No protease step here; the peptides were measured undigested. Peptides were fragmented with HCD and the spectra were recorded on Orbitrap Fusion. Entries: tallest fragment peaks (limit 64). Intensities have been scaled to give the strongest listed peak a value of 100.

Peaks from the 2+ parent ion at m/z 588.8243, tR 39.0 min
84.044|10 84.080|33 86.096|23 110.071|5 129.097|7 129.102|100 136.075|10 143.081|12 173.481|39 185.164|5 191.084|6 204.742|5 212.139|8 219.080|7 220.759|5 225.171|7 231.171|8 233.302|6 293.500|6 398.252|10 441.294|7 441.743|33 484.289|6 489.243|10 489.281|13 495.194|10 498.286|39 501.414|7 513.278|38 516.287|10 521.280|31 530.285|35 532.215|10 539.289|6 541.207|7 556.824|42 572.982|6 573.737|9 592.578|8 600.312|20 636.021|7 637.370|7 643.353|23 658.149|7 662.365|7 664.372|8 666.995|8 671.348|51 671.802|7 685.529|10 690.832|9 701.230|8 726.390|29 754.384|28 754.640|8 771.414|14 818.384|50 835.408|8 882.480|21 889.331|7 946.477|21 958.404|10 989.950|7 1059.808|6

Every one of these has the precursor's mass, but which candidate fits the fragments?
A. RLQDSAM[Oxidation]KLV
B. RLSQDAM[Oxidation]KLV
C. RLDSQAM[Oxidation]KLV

Candidate A: RLQDSAM[Oxidation]KLV. A count of matched b and y ions gives 9 for A, 6 for B and 6 for C.

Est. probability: 99%
Peaks accounted for:
b6+ 671.348
b7+ 818.384
p-CH4SO++ 556.824
b4+ 513.278
b9++ 530.285
immonium K-NH3 84.080
b9-H2O++ 521.280
b7-CH4SO+ 754.384
immonium L/I 86.096
a6+ 643.353
b8-CH4SO+ 882.480
b8+ 946.477
b5+ 600.312
b3+ 398.252
immonium Q-NH3 84.044
y6+ 664.372
y2+ 231.171